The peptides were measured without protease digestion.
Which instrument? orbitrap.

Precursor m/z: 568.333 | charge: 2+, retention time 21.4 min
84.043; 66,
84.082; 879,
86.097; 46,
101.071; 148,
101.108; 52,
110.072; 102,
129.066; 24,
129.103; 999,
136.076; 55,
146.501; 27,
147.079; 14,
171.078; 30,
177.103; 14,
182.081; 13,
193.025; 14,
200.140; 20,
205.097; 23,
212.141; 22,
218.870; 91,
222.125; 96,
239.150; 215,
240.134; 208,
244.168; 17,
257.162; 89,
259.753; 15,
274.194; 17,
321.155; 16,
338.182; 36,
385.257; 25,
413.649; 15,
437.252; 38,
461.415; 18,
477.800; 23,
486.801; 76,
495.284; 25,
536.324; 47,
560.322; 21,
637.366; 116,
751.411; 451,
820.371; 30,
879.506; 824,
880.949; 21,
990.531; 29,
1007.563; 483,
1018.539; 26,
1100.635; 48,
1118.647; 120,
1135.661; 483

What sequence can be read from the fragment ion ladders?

The neutral mass calculated from the precursor m/z 568.333 and charge 2+ is 1134.651 Da.

With water plus a proton (19.018) as the starting point, the y ladder from the C-terminus reads:
y1 182.081: +163.063 = Y
y2 338.182: +156.101 = R
y3 437.252: +99.070 = V
y4 536.324: +99.072 = V
y5 637.366: +101.042 = T
y6 751.411: +114.045 = N
y7 879.506: +128.095 = K
y8 1007.563: +128.057 = Q
Delta (MH+ - last y): 128.10 = K

We read the b series from the N-terminus, starting from a proton (1.007):
b2 257.162: +256.155 = tentatively K + Q, order unknown
b3 385.257: +128.095 = K

The matched peptide reads KQKNTVVRY and has a calculated mass of 1134.651 Da.

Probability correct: 0.99
Annotation:
84.082 K-NH3 immonium
879.506 y7+
1007.563 y8+
1135.661 precursor+
751.411 y6+
239.150 b2-H2O+
240.134 b2-NH3+
101.071 Q immonium
637.366 y5+
257.162 b2+
84.043 Q-NH3 immonium
136.076 Y immonium
101.108 a1+
536.324 y4+
437.252 y3+
338.182 y2+
990.531 y8-NH3+
495.284 y8-H2O++
385.257 b3+
477.800 b8++
321.155 y2-NH3+
182.081 y1+